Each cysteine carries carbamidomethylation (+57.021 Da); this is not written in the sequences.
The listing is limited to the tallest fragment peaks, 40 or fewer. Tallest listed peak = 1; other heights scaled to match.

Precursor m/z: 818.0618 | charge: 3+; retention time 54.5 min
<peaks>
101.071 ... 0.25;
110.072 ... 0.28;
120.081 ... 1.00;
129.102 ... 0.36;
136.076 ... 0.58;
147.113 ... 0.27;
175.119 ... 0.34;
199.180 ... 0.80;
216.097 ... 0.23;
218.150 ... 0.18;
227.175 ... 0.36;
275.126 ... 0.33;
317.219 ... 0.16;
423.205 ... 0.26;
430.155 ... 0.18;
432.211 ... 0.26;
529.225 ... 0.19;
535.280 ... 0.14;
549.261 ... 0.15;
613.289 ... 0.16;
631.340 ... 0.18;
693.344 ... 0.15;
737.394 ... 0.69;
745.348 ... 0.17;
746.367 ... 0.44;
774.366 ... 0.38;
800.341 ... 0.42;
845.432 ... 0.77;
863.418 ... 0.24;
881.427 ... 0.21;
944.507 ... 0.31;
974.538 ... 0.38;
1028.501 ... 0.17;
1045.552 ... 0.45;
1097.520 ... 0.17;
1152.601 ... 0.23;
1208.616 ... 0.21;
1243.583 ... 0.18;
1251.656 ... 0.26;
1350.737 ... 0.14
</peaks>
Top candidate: HHFLGTSTFSQYTVVDENAVAK picked at isotope +1 (tentative); or HHFLGTSTFSQ[Deamidated]YTVVDENAVAK (doubtful)
From protein: All-trans-retinol dehydrogenase [NAD(+)] ADH1B (ADH1B, P00325)
Species: Homo sapiens
Observed mass: 2451.164 Da (M+1 peak)
What each peak is, taking the likeliest candidate:
<peaks>
101.071 ... 0.25 (immonium Q);
110.072 ... 0.28 (immonium H);
120.081 ... 1.00 (immonium F);
129.102 ... 0.36 (y1-H2O);
136.076 ... 0.58 (immonium Y);
147.113 ... 0.27 (y1);
175.119 ... 0.34 (?);
199.180 ... 0.80 (?);
216.097 ... 0.23 (SQ internal);
218.150 ... 0.18 (y2);
227.175 ... 0.36 (?);
275.126 ... 0.33 (b2);
317.219 ... 0.16 (y3);
423.205 ... 0.26 (?);
430.155 ... 0.18 (DENA internal);
432.211 ... 0.26 (b8-H2O++);
529.225 ... 0.19 (?);
535.280 ... 0.14 (b4);
549.261 ... 0.15 (b10-H2O++);
613.289 ... 0.16 (b11-H2O++);
631.340 ... 0.18 (y6);
693.344 ... 0.15 (b6);
737.394 ... 0.69 (?);
745.348 ... 0.17 (b13-H2O++);
746.367 ... 0.44 (y7);
774.366 ... 0.38 (?);
800.341 ... 0.42 (?);
845.432 ... 0.77 (y8);
863.418 ... 0.24 (b8-H2O);
881.427 ... 0.21 (b8);
944.507 ... 0.31 (y9);
974.538 ... 0.38 (?);
1028.501 ... 0.17 (b9);
1045.552 ... 0.45 (y10);
1097.520 ... 0.17 (b10-H2O);
1152.601 ... 0.23 (?);
1208.616 ... 0.21 (y11);
1243.583 ... 0.18 (b11);
1251.656 ... 0.26 (?);
1350.737 ... 0.14 (?)
</peaks>

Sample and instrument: The sample originates from Homo sapiens. Conditions of this sample: material: liver tissue; method: LC-MS/MS, Q Exactive HF. Frag. method: HCD.